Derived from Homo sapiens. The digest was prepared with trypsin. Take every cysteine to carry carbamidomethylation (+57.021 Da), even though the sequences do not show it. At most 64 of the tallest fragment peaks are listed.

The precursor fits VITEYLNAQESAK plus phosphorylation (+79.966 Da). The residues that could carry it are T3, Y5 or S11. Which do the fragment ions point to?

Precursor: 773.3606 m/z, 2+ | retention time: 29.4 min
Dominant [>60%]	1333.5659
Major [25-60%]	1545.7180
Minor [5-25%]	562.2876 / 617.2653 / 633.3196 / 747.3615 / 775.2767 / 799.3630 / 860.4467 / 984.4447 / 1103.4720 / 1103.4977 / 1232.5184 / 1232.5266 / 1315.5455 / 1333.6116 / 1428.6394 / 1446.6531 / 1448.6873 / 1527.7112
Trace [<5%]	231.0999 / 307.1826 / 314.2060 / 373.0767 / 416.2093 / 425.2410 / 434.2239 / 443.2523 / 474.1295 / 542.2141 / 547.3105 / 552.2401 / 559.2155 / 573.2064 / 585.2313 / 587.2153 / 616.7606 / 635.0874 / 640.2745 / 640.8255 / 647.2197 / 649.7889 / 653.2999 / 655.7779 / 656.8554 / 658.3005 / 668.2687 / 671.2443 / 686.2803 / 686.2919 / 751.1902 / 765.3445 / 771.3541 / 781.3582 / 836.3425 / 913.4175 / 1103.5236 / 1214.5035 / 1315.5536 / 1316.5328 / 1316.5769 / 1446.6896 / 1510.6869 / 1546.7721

Site assignment: Y5 (VITEY[Phospho]LNAQESAK). Compatible with b4 at 443.2523, y9 at 1103.4720 and y10 at 1232.5184: Y5. Not compatible: T3. Agreement with y6 at 633.3196, y7 at 747.3615 and y8 at 860.4467 is found for Y5 but not for S11.

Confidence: secure
Assigned peaks:
| m/z | ion |
|---|---|
| 434.2239 | y4 |
| 562.2876 | y5 |
| 633.3196 | y6 |
| 747.3615 | y7 |
| 860.4467 | y8 |
| 1103.4720 | y9 |
| 552.2401 | y9²⁺ |
| 1232.5184 | y10 |
| 616.7606 | y10²⁺ |
| 1333.5659 | y11 |
| 1446.6531 | y12 |
| 314.2060 | b3 |
| 443.2523 | b4 |
| 686.2803 | b5 |
| 799.3630 | b6 |
| 913.4175 | b7 |
| 984.4447 | b8 |
| 416.2093 | y4-H2O |
| 1214.5035 | y10-H2O |
| 1315.5536 | y11-H2O |
| 1316.5328 | y11-NH3 |
| 1428.6394 | y12-H2O |
| 425.2410 | b4-H2O |
| 668.2687 | b5-H2O |
| 781.3582 | b6-H2O |
| 1545.7180 | p |
| 373.0767 | int(EY[Phospho]) |
| 474.1295 | int(TEY[Phospho]) |